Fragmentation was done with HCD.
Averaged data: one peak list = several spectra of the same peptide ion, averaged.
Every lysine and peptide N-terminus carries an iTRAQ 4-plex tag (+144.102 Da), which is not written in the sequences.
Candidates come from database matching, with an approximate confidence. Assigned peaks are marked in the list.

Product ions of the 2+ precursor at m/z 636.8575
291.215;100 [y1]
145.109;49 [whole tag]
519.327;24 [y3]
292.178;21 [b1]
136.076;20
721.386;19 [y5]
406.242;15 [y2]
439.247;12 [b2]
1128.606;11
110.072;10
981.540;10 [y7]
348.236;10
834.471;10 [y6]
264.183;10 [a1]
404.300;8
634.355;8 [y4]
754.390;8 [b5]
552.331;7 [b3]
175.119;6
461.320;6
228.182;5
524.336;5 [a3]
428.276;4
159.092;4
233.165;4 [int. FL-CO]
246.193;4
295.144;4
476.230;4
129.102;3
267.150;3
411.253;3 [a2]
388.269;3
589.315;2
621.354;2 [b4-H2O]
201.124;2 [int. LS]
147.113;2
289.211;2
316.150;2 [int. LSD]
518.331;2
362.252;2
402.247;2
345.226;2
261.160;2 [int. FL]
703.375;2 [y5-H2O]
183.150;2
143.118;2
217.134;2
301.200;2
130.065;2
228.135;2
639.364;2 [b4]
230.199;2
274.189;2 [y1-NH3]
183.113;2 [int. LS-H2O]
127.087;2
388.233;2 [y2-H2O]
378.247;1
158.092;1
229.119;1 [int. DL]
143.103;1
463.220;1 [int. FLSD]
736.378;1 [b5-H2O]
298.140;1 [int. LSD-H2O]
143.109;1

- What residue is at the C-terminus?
  K, lysine.

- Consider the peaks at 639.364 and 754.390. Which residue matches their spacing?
  The separation is 115.026, consistent with aspartate (D) at residue mass 115.027.

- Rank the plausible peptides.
  FFLSDLDK [confident, 99%]

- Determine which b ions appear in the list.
  b1, b2, b3, b4 and b5.

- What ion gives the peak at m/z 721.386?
  Assignment for m/z 721.386: y5, i.e. the last 5 residues (SDLDK), charge 1+.

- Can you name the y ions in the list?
  y1, y2, y3, y4, y5, y6 and y7.